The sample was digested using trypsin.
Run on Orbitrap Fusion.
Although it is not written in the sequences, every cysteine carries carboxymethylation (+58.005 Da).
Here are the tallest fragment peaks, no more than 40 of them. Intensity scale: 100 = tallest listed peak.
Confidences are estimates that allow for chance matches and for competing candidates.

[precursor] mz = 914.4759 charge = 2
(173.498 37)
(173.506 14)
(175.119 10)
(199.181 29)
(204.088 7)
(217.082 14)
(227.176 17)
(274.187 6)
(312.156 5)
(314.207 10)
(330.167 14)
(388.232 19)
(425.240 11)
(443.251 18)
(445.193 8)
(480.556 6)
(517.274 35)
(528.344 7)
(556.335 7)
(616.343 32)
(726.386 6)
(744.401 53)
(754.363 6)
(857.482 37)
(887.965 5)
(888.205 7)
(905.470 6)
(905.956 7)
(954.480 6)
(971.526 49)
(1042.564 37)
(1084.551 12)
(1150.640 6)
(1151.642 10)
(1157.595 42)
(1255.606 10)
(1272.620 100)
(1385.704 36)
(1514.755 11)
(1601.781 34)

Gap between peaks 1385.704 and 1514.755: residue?
gap=129.051; residue=glutamate (E); residue mass=129.043

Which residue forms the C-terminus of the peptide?
R = arginine.

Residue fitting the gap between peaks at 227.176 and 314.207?
A residue mass of 87.032, that of serine (S), matches the observed gap of 87.031.

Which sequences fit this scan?
LLSELDDANLQVENVR (99%)

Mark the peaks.
175.119 y1; 199.181 a2; 217.082 SE internal; 227.176 b2; 274.187 y2; 312.156 LSE-18 internal; 314.207 b3; 330.167 LSE internal; 388.232 y3; 425.240 b4-18; 443.251 b4; 445.193 SELD internal; 517.274 y4; 556.335 b5; 616.343 y5; 726.386 y6-18; 744.401 y6; 857.482 y7; 905.470 precursor-18^2; 905.956 precursor-17^2; 971.526 y8; 1042.564 y9; 1084.551 b10; 1157.595 y10; 1272.620 y11; 1385.704 y12; 1514.755 y13; 1601.781 y14

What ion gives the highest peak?
The ion y11 gives the peak at m/z 1272.620; it corresponds to the last 11 residues (DDANLQVENVR), charge 1+.